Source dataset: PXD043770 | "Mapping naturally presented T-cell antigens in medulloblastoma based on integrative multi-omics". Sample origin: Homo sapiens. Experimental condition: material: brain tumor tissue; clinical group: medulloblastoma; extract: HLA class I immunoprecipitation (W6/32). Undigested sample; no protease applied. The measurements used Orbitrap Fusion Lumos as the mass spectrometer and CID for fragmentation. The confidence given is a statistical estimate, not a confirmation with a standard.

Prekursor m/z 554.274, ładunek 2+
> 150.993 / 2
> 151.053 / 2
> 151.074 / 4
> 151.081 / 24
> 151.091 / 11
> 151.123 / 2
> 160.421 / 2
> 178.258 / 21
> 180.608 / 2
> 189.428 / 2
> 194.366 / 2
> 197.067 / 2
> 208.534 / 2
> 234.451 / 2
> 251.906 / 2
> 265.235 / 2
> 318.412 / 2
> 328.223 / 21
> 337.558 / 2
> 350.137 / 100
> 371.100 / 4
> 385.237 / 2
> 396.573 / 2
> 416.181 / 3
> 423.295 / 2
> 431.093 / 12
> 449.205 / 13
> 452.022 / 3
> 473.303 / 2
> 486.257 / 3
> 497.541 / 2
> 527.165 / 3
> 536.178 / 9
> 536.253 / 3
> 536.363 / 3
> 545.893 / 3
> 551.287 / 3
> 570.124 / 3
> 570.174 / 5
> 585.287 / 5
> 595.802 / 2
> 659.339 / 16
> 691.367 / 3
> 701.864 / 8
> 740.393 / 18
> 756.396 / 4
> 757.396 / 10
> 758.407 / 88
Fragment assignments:
y3 +CEV: 350.14
b4: 449.21
b6 +PL: 659.34
b7 +V: 758.41
b7-H2O: 740.39
Ranked matches:
* YVGEPLVCEV (prob. 75%)
Observed mass: 1106.533 Da